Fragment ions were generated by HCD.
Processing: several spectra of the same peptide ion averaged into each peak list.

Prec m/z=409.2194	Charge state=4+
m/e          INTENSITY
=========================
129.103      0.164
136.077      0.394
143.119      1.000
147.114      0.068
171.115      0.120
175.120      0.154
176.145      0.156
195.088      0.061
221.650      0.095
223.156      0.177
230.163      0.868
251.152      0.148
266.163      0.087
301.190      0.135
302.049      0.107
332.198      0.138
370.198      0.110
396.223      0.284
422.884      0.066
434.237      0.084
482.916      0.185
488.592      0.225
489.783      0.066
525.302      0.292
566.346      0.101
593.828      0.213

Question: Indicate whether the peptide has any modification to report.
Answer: No reportable modification.

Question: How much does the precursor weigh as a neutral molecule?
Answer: The m/z less the proton mass (1.00728), all multiplied by 4, is 1632.848 Da.

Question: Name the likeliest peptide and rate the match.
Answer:
  GIYNHAQYLDKRR	very strong, 99%

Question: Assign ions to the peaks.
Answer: 136.077: immonium Y; 143.119: a2; 171.115: b2; 175.120: y1; 221.650: y3-NH3^2; 230.163: y3^2; 396.223: y9^3; 434.237: y10^3; 488.592: y11^3; 489.783: y7^2; 525.302: y8^2; 593.828: y9^2

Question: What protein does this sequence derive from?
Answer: Prophage integrase IntS (intS, P37326), residues 358 to 370.